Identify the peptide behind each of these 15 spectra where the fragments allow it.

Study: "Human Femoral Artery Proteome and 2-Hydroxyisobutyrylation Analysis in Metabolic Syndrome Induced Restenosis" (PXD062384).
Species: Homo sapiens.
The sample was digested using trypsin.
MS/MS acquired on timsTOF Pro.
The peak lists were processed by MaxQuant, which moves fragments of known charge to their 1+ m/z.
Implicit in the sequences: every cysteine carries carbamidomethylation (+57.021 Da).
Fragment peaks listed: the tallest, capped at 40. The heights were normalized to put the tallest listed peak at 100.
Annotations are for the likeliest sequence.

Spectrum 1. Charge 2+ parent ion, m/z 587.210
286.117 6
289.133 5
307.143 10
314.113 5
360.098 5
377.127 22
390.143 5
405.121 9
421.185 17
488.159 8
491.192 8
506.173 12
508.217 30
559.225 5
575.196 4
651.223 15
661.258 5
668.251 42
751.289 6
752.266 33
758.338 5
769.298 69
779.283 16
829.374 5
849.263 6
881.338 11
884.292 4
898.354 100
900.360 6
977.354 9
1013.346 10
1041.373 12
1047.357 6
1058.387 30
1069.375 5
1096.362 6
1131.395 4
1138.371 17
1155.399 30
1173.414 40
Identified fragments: none made
Best match: unidentified
Observed mass: 1172.405 Da

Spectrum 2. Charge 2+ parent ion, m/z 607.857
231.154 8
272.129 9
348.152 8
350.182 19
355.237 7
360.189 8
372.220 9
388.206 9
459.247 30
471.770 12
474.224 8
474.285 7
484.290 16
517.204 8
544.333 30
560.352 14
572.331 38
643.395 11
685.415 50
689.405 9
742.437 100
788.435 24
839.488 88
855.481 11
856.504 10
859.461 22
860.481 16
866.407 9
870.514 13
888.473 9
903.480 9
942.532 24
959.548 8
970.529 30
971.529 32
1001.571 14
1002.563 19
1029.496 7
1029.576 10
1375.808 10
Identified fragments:
388.206: b3 +HLH
459.247: b4 +A
572.331: b5 +I
685.415: b6 +L
742.437: b7 +G
839.488: b8 +P
970.529: b9 +M
544.333: a5
942.532: a9
355.237: int(AILG)
971.529: b9 iso1
Best match: HLHAILGPMLL (99%)
Modified residues: none; Observed mass: 1213.699 Da

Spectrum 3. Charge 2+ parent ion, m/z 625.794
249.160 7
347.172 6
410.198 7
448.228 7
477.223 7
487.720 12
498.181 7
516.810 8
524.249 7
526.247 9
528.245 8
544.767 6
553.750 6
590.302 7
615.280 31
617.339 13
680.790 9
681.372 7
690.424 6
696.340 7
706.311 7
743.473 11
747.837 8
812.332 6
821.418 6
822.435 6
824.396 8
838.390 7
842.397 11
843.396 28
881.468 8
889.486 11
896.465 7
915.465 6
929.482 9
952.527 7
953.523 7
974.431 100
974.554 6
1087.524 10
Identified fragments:
528.245: y4
615.280: y5 +S
843.396: y7 +DL
974.431: y8 +M
487.720: y8 2+
1087.524: y9 +L
347.172: y3-H2O
249.160: a2
Best match: YLMDLSYSMK (99%)
Modified residues: none; Observed mass: 1249.573 Da

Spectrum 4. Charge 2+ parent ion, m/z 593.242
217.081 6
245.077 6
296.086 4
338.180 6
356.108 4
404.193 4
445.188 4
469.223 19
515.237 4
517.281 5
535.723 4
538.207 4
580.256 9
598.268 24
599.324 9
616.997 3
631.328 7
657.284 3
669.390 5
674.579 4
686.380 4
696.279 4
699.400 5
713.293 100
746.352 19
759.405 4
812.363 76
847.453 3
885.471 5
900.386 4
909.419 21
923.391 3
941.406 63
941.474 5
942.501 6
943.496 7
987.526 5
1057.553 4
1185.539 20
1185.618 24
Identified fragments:
338.180: y2 +YR
469.223: y3 +M
598.268: y4 +E
713.293: y5 +D
812.363: y6 +V
941.406: y7 +E
535.723: y8 2+ +E
245.077: b2 +DE
580.256: y4-H2O
923.391: y7-H2O
356.108: b3-H2O
217.081: a2
Best match: DEEVDEMYR (99%)
Modified residues: none; Observed mass: 1184.469 Da

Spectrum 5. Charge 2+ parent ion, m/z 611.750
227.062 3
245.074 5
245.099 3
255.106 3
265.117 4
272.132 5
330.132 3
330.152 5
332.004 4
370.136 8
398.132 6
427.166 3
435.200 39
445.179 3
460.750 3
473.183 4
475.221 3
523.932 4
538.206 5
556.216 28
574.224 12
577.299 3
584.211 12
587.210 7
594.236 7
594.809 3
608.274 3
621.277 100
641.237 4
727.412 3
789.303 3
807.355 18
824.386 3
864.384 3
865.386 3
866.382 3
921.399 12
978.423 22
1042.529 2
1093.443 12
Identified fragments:
272.132: y2 +N[Ammonia-loss]R
435.200: y3 +Y
621.277: y4 +W
807.355: y5 +W
864.384: y6 +G
921.399: y7 +G
978.423: y8 +G
1093.443: y9 +D
245.074: b2 +ED
255.106: y2-NH3
227.062: b2-H2O
398.132: b5-H2O
584.211: b6-H2O
865.386: y6 iso1
Best match: EDGGGWWYN[Ammonia-loss]R (75%)
Observed mass: 1221.485 Da

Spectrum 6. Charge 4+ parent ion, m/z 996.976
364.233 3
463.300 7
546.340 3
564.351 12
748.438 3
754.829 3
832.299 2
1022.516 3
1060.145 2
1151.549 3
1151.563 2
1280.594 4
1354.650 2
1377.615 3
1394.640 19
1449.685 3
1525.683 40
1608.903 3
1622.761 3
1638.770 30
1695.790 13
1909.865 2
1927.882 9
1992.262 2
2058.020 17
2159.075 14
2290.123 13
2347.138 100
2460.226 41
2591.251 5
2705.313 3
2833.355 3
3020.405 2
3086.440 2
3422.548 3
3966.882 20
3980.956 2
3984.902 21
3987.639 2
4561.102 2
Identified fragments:
2058.020: y17
2159.075: y18 +T
2290.123: y19 +M
2347.138: y20 +G
2460.226: y21 +I
2591.251: y22 +M
2705.313: y23 +N
3020.405: y26 +GEQ[Deamidated]
364.233: b3 +HLI
463.300: b4 +V
564.351: b5 +T
748.438: b7 +PS
1022.516: b10 +GCG
1151.549: b11 +E
1280.594: b12 +Q[Deamidated]
1394.640: b13 +N
1525.683: b14 +M
1638.770: b15 +I
1695.790: b16 +G
1927.882: b18 +MT
546.340: b5-H2O
1377.615: b13-NH3
754.829: b14-NH3 2+
1909.865: b18-H2O
3984.902: parent
Best match: HLIVTPSGCGEQ[Deamidated]NMIGMTPTVIAVHYLDETEQWEK (80%); alternatively HLIVTPSGCGEQN[Deamidated]MIGMTPTVIAVHYLDETEQWEK (5%)
These differ only in where the modification sits.
Observed mass: 3983.875 Da

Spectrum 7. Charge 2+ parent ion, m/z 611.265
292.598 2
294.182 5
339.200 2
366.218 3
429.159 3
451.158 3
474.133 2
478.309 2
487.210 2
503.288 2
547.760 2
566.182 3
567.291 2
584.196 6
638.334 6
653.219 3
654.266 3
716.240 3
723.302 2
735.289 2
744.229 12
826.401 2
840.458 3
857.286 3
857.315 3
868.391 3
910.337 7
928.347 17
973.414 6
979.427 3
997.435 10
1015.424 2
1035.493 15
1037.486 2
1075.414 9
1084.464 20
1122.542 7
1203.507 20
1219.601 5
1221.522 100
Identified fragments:
294.182: y2 +FK
478.309: y4 +LA
638.334: y5 +C
868.391: y7 +DD
997.435: y8 +E
1084.464: y9 +S
584.196: b5
292.598: b5 2+
744.229: b6 +C
857.315: b7 +L
429.159: b7 2+
928.347: b8 +A
1075.414: b9 +F
979.427: y8-H2O
451.158: b4-H2O
566.182: b5-H2O
910.337: b8-H2O
1221.522: parent
Best match: HSEDDCLAFK (99%)
Modified residues: only the fixed ones; Observed mass: 1220.515 Da

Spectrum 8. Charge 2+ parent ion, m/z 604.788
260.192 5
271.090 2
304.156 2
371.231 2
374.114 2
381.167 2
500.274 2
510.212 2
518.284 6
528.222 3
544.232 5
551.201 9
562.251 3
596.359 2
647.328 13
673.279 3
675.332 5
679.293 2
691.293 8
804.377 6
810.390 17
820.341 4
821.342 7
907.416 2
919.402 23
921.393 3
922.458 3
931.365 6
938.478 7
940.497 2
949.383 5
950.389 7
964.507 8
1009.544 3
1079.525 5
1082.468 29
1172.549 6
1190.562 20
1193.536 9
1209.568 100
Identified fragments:
260.192: y2 +IK
518.284: y4 +EE
647.328: y5 +E
810.390: y6 +Y
938.478: y7 +K
271.090: b2 +[Delta:H(2)C(2)]-ED
562.251: b4 +KY
691.293: b5 +E
820.341: b6 +E
949.383: b7 +E
371.231: y3-H2O
500.274: y4-H2O
544.232: b4-H2O
673.279: b5-H2O
931.365: b7-H2O
551.201: int(YEEE)
Best match: [Delta:H(2)C(2)]-EDKYEEEIK (75%)
Observed mass: 1207.561 Da

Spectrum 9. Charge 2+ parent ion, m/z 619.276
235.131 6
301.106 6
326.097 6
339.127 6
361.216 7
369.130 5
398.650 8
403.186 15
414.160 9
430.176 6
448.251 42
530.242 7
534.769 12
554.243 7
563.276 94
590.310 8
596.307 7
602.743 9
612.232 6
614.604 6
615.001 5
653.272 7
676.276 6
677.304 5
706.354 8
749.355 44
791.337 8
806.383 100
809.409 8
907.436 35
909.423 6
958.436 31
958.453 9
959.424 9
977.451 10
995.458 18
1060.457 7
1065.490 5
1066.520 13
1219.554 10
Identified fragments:
361.216: y3 +VSR
448.251: y4 +S
563.276: y5 +N[Deamidated]
749.355: y6 +W
806.383: y7 +G
907.436: y8 +T
1065.490: y10 +AS
414.160: b5-H2O
Best match: GDASTGWN[Deamidated]SVSR (99%)
Modified residues: deamidation on N8; Observed mass: 1236.537 Da

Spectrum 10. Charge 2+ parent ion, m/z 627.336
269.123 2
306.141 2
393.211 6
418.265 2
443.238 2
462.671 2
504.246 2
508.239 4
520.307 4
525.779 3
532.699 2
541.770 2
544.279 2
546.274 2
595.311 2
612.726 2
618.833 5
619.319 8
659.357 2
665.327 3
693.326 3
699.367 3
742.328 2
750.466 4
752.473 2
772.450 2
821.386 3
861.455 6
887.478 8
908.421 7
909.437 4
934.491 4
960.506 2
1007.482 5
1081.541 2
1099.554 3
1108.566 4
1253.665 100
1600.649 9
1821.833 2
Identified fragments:
595.311: y5
934.491: y8 +PEL
772.450: b6
887.478: b7 +D
525.779: b8 2+ +Y
1253.665: parent
Best match: [Delta:H(2)C(2)]-HRPELIDYGK (35%)
Observed mass: 1252.657 Da

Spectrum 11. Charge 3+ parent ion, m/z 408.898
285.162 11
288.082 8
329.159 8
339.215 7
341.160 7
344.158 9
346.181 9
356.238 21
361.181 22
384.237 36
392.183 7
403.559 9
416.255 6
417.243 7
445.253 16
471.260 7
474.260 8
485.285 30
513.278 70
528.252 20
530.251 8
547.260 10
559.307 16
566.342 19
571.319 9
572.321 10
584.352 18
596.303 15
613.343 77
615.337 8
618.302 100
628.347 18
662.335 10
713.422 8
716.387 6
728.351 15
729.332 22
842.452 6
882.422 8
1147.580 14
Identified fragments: none made
Best match: unassigned
Observed mass: 1223.672 Da

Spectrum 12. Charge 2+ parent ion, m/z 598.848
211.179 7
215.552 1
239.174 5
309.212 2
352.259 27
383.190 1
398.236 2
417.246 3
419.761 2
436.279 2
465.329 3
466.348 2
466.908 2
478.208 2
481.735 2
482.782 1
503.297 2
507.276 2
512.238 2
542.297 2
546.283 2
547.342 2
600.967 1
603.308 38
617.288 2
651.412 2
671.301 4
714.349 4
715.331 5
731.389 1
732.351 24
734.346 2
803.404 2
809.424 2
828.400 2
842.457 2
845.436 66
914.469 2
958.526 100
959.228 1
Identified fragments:
417.246: y3 +LER
546.283: y4 +E
603.308: y5 +G
732.351: y6 +E
845.436: y7 +L
958.526: y8 +I
239.174: b2 +[Delta:H(2)C(2)]-LV
352.259: b3 +I
651.412: b6 +LEG
715.331: y6-NH3
211.179: a2
Best match: [Delta:H(2)C(2)]-LVILEGELER (85%)
Modified residues: an acetaldehyde adduct on the N-terminus; Observed mass: 1195.681 Da

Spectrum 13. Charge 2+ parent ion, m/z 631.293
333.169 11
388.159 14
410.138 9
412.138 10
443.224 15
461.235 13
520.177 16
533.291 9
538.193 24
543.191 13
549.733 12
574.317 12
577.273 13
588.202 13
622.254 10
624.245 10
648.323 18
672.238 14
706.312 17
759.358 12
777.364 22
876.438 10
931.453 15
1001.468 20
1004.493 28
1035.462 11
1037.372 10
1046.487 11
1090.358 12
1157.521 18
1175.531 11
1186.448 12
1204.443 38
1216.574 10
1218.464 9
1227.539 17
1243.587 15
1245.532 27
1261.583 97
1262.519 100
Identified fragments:
461.235: y4
574.317: y5 +L
931.453: y8 +DNQ
443.224: y4-H2O
543.191: b5-NH3
1261.583: parent
Best match: NFS[Dehydrated]DNQLQEGK (35%)
Observed mass: 1260.571 Da

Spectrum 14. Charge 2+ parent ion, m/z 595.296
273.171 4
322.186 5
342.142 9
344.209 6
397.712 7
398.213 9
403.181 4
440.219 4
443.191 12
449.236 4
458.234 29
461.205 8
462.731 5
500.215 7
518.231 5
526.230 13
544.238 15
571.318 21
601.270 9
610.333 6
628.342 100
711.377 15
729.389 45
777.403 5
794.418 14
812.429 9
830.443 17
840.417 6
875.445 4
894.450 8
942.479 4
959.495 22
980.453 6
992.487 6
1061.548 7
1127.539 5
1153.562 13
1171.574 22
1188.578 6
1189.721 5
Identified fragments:
458.234: y4
571.318: y5 +L
628.342: y6 +G
729.389: y7 +T
812.429: y8 +T[Dehydrated]
959.495: y9 +F
461.205: b4
440.219: y4-H2O
610.333: y6-H2O
711.377: y7-H2O
794.418: y8-H2O
397.712: y8-H2O 2+
942.479: y9-NH3
443.191: b4-H2O
544.238: b5-H2O
601.270: b6-H2O
Best match: ETFT[Dehydrated]TGLDAPR (30%); alternatively ET[Dehydrated]FTTGLDAPR (25%); alternatively E[Dehydrated]TFTTGLDAPR (20%)
These differ only in where the modification sits.
Observed mass: 1188.577 Da

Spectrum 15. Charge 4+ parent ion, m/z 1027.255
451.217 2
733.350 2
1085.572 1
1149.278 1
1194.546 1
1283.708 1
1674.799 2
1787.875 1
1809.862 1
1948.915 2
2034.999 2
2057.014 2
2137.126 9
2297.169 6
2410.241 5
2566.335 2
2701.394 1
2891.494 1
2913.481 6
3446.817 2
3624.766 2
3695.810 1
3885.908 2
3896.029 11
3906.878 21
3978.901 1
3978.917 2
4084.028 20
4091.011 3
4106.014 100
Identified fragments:
2137.126: y18
2297.169: y19 +C
2410.241: y20 +L
2566.335: y22 +GV
2891.494: y25 +PDL
3906.878: y35
1809.862: b18
4106.014: parent
Best match: KAPDAGGCLHADPDLGVLCPTGCQLQEALLQQERPIR, carrying a sodium ion in place of a proton (+21.982 Da) at an undetermined site (40%)
Observed mass: 4104.991 Da